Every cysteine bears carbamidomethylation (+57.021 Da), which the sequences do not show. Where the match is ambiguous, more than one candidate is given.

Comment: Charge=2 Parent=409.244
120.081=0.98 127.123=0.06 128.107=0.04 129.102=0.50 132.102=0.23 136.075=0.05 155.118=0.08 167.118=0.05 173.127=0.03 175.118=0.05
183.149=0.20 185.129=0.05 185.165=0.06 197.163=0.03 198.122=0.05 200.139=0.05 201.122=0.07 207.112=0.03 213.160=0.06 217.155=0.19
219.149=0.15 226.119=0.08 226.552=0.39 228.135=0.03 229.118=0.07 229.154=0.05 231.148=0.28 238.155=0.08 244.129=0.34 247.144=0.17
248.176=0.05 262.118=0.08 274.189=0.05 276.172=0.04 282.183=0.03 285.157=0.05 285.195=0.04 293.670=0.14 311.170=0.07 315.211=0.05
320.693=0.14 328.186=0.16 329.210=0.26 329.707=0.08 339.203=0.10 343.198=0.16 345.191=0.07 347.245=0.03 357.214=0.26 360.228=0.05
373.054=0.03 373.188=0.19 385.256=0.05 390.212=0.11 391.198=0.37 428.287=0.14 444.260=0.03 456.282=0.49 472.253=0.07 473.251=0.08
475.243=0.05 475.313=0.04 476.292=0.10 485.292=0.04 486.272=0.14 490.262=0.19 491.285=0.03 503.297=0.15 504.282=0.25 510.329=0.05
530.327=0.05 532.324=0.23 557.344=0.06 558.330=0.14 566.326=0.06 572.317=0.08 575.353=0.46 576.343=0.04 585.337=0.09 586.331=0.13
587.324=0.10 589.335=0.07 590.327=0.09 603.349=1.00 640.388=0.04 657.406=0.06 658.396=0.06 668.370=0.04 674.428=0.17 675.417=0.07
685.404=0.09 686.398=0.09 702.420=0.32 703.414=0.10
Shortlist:
* VTAAFVPI	45%
Peak assignments:
| m/z | ion |
|---|---|
| 120.081 | immonium F |
| 132.102 | y1 |
| 173.127 | a2 |
| 201.122 | b2 |
| 229.154 | y2 |
| 343.198 | b4 |
| 472.253 | b5-H2O |
| 490.262 | b5 |
| 589.335 | b6 |
| 658.396 | a7 |
| 668.370 | b7-H2O |
| 686.398 | b7 |

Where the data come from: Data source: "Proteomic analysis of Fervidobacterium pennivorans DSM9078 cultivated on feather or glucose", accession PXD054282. The sample derives from Fervidobacterium pennivorans DSM 9078. Conditions of this sample: strain: DSM 9078; genome: CP003260. The peptides result from digestion with trypsin. Instrument | Orbitrap Exploris 480.